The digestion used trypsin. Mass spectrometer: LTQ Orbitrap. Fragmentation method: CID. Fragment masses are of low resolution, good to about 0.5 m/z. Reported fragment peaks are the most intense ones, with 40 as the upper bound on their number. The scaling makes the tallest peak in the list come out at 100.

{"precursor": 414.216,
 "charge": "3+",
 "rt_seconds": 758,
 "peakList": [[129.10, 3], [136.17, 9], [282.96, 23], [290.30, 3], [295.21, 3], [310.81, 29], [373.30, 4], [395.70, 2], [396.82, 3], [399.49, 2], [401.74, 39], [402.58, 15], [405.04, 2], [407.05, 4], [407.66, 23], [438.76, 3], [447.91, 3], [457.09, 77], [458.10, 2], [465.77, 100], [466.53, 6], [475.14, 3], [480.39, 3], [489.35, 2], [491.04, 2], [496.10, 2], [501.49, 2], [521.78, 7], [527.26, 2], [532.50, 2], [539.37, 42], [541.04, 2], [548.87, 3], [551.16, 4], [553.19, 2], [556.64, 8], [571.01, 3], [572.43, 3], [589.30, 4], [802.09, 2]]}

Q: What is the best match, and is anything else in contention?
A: YFQGGVNEAKK (99%)

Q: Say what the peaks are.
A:
a2+	282.96
y5++	295.21
b2+ or y9+++	310.81
y7++	373.30
y8++	401.74
b8++	447.91
y9++	465.77
y4+	475.14
y10++	539.37
b5+	553.19
y5+	589.30

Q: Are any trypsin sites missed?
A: 1; cleavage was missed after K10.

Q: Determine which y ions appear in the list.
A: y4, y5, y7, y8, y9 and y10.

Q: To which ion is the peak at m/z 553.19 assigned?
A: Ion: b5+. m/z: 553.19. Corresponds to the first 5 residues (YFQGG), charge 1+.